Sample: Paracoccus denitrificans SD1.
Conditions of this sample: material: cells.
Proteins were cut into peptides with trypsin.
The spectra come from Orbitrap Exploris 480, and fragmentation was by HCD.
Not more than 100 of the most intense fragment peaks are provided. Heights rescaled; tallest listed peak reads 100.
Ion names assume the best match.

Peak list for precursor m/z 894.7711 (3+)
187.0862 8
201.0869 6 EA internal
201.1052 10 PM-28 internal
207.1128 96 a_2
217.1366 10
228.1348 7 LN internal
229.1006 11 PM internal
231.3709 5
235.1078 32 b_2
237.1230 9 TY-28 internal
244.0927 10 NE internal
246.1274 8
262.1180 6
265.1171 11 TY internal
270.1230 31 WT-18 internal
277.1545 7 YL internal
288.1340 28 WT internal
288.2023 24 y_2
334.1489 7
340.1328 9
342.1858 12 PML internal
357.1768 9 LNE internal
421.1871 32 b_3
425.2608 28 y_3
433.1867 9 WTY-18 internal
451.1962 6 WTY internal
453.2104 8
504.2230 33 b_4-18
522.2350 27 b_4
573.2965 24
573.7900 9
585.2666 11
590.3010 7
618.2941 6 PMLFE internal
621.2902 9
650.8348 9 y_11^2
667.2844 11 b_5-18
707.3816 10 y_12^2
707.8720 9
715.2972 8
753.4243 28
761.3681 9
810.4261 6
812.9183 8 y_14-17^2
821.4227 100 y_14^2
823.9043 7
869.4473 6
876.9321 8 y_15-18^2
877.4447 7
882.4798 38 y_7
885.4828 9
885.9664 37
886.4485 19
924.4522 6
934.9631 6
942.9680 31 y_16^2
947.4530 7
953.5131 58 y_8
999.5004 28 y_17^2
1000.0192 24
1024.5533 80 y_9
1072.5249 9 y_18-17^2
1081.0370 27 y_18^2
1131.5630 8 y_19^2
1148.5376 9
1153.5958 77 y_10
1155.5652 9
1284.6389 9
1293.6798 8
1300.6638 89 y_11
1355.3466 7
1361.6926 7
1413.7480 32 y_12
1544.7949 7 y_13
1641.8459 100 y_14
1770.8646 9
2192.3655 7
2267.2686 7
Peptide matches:
1. SFWTYLNEPMLFEAAENTLHLR	very strong
PTMs: none | Intensity explained: 76% | Bond coverage: 15 of 21 | From protein: Uncharacterized protein (Pden_2078, A1B3S6) | Protein positions: 115-136 | Protein's organism: Paracoccus denitrificans | Neutral mass: 2681.291 Da | Residues the ladder does not order: S1-F2, N7-E8, E16-L19, L21-R22